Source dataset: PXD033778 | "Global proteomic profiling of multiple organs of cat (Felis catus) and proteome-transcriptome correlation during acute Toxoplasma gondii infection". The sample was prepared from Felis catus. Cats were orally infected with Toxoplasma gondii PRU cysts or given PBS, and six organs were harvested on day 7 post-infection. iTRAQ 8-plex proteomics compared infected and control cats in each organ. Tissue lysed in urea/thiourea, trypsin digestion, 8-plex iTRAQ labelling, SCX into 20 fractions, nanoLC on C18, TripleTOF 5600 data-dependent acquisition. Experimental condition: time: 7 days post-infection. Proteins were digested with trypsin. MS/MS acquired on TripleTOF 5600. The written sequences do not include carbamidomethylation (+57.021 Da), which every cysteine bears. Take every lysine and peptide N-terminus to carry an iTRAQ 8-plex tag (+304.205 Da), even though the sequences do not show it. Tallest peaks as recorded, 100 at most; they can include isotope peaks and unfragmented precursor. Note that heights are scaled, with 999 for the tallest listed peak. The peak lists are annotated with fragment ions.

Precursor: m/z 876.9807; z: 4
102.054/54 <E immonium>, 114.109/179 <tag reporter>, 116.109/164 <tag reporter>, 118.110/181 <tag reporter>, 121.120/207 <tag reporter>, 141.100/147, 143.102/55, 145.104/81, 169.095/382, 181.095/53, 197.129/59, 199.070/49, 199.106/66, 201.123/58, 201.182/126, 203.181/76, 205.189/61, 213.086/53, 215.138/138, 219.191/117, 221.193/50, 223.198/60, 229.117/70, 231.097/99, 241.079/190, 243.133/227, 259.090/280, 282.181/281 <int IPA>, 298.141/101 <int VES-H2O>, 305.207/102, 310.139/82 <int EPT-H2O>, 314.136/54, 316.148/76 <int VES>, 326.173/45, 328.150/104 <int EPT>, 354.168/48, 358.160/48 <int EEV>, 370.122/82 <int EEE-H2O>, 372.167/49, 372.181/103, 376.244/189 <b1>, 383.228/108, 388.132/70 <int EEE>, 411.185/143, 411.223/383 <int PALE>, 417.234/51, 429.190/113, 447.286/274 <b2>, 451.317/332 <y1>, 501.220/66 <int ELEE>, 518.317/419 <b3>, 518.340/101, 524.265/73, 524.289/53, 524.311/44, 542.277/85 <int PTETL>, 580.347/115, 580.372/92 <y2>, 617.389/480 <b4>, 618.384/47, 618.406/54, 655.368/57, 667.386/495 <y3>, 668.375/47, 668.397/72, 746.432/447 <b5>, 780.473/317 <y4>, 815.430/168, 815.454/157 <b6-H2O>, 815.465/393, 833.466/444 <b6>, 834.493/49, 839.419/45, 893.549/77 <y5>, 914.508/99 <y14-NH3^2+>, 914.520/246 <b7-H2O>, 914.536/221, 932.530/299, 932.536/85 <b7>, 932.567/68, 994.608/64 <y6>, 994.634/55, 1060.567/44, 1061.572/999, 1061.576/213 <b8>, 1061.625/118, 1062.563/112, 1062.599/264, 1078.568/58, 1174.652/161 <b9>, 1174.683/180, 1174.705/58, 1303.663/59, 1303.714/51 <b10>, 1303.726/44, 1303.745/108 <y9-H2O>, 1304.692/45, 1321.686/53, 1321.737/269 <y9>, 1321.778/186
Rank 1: AAAVESVELEEEVIPALEPTETLLSEK - very strong
Calculated monoisotopic mass: 3503.8960 Da; Bond coverage: 17 of 26; Protein match: Bcl-2 Bcl-2 homology region 1-3 domain-containing protein (BCL2L13, A0ABI7YY40); Position in protein: 385-411; Neutral mass: 3503.894 Da